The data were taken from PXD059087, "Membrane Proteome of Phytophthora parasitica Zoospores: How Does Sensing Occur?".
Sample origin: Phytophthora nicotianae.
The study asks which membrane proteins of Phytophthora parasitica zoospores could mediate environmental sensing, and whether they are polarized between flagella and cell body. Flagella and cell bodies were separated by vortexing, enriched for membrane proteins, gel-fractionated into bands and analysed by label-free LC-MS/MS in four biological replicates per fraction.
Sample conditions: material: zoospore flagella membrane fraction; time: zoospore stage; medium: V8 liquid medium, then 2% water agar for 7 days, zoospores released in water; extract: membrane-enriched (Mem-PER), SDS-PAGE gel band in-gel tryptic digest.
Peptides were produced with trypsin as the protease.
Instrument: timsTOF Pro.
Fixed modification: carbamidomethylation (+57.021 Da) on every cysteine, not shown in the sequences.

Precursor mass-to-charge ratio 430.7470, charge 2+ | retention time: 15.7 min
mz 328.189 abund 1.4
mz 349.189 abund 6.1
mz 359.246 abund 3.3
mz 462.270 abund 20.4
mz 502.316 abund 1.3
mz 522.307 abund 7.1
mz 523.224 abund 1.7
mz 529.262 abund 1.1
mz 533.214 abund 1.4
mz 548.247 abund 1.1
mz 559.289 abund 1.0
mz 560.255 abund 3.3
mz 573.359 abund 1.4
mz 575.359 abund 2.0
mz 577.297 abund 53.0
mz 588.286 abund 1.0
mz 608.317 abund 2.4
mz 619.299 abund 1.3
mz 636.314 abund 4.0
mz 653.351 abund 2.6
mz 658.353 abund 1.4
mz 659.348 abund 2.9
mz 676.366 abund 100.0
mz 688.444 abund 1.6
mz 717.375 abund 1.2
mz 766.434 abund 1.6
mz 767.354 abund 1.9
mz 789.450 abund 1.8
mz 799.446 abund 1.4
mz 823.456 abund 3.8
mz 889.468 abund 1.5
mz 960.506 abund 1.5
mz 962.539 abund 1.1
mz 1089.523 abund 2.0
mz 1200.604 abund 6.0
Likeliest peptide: AIVDISSR (prob. 98%)
Elemental formula: C36H65N11O13 | Calculated monoisotopic mass: 859.4763 Da | Precursor error: +3.6 ppm | Cleavages seen: 5 of 7 | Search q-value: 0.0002 | Measured neutral mass: 859.479 Da
Labelled peaks:
349.189	y3+
462.270	y4+
577.297	y5+
676.366	y6+
789.450	y7+
559.289	y5-H2O+
658.353	y6-H2O+
328.189	int IVD
Probable co-eluting peptide: AQEHGLMYIAR, 3+, precursor 430.22. Ions: y4+ 522.307, b6+ 636.314, y5+ 653.351, y6+ 766.434, b7+ 767.354, y7+ 823.456